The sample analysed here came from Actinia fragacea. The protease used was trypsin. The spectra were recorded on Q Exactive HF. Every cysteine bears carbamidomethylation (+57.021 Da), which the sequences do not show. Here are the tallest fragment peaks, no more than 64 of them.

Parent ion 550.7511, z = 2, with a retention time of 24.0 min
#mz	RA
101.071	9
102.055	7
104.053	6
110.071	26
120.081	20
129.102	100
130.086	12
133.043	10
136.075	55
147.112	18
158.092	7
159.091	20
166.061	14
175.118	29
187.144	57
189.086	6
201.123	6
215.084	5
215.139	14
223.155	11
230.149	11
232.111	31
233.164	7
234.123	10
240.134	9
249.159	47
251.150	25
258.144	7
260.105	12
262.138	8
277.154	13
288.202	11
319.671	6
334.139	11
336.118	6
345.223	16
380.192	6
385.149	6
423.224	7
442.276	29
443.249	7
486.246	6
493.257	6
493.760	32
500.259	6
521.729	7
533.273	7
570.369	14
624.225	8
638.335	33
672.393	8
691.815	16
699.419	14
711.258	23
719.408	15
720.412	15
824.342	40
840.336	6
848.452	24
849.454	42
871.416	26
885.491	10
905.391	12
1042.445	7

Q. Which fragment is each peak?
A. 129.10: y1-H2O; 130.09: y1-NH3; 133.04: C(cam) immonium; 136.08: Y immonium; 147.11: y1; 249.16: a2; 262.14: y2; 277.15: b2; 624.23: y5; 711.26: y6; 824.34: y7

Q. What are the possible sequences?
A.
  YIISCSDDK 99%

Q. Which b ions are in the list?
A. b2.

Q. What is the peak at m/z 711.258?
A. Ion: y6. m/z: 711.258. Corresponds to the last 6 residues (SCSDDK), charge 1+.

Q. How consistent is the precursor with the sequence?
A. The theoretical value, m/z 550.7501, yields a relative error of +1.9 ppm.

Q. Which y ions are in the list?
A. y1, y2, y5, y6 and y7.